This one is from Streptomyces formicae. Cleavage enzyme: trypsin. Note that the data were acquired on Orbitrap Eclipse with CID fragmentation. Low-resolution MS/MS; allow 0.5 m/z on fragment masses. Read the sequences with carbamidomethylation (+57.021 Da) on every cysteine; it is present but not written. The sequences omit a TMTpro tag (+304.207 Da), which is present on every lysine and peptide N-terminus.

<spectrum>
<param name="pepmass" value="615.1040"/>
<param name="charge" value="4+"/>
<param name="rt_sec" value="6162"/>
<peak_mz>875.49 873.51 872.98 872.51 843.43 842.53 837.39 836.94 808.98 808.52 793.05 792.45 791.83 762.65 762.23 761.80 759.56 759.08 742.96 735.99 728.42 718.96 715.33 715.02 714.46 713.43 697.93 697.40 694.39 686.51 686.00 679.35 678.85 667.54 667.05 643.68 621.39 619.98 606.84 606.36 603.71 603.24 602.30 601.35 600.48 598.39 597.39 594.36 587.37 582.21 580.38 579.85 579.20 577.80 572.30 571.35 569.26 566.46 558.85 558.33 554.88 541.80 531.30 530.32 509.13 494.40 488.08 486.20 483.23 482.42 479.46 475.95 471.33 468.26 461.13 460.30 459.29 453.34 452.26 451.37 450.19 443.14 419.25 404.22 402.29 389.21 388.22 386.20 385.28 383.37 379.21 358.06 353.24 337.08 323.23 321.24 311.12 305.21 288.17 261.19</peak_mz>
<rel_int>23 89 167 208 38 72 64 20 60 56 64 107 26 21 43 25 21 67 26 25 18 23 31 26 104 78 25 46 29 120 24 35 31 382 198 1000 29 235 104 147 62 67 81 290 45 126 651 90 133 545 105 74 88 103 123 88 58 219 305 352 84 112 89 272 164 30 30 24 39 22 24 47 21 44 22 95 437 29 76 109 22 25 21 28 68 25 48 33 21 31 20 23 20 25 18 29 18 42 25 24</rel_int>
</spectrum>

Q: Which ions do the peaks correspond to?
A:
y2 +LR: 288.17
y3 +N: 402.29
y4 +G: 459.29
y5 +A: 530.32
y6 +A: 601.35
y7 +L: 714.46
y9 +GA: 842.53
b2 +RP: 558.33
b14(2+): 872.51
y4 isotope: 460.30
y5 isotope: 531.30
y6 isotope: 602.30
y9 isotope: 843.43

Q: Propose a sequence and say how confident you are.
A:
1. RPISITAVVDCVGALAAGNLR, probability 99%

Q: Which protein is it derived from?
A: Uncharacterized protein (KY5_6404c, A0A291QIL1), residues 13 to 33.